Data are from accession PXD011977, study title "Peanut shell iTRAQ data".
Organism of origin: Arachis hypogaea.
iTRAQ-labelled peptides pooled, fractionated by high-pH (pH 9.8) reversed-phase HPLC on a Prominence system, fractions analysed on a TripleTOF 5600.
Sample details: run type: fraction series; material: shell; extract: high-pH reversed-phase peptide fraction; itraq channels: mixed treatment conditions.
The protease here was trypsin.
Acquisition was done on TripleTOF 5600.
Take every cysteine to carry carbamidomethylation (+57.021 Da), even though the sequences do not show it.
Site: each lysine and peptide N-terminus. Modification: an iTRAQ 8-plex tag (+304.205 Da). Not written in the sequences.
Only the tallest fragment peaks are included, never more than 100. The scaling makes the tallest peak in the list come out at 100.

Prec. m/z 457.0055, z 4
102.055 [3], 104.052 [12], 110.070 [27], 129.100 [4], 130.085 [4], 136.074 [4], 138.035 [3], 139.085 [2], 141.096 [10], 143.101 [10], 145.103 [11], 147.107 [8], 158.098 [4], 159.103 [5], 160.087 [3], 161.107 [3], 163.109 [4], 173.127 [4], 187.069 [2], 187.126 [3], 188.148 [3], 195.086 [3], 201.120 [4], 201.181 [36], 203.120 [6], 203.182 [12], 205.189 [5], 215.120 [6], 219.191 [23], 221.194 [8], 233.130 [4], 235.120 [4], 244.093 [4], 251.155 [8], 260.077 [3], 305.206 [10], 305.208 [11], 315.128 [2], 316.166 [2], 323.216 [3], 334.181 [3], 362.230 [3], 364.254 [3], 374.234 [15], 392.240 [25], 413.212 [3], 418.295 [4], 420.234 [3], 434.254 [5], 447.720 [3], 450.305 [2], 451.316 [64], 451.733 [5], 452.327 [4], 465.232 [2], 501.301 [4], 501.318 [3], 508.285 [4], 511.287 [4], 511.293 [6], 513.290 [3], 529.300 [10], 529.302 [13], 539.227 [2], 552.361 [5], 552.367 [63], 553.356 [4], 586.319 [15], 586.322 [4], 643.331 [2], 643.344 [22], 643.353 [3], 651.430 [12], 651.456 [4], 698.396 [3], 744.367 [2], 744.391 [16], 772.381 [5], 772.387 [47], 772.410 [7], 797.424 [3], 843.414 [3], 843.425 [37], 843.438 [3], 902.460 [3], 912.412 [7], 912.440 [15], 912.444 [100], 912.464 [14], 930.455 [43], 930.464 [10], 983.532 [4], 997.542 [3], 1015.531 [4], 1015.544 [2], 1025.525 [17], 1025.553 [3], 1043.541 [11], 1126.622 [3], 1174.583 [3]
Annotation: 451.316 -> y1; 552.367 -> y2; 651.430 -> y3; 392.240 -> b1; 529.302 -> b2; 586.322 -> b3; 643.344 -> b4; 772.387 -> b5; 843.425 -> b6; 930.455 -> b7; 1043.541 -> b8; 1174.583 -> b9; 511.293 -> b2-H2O; 413.212 -> b6-H2O++; 912.444 -> b7-H2O; 1025.525 -> b8-H2O; 364.254 -> a1; 501.301 -> a2; 744.391 -> a5; 902.460 -> a7; 1015.544 -> a8; 187.069 -> internal-GE; 195.086 -> internal-HG; 244.093 -> internal-GGE; 315.128 -> internal-GGEA; 102.055 -> imm. E; 104.052 -> imm. M; 110.070 -> imm. H
Peptide call: SHGGEASIMVTK (secure)
Elemental formula: C64[13C]14H133N21[15N]2O24S; Precursor mass error: -5.3 ppm; Cleavages seen: 11 of 11; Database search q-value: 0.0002; Species: Arachis hypogaea; Precursor neutral mass: 1823.993 Da; Order taken from the database: none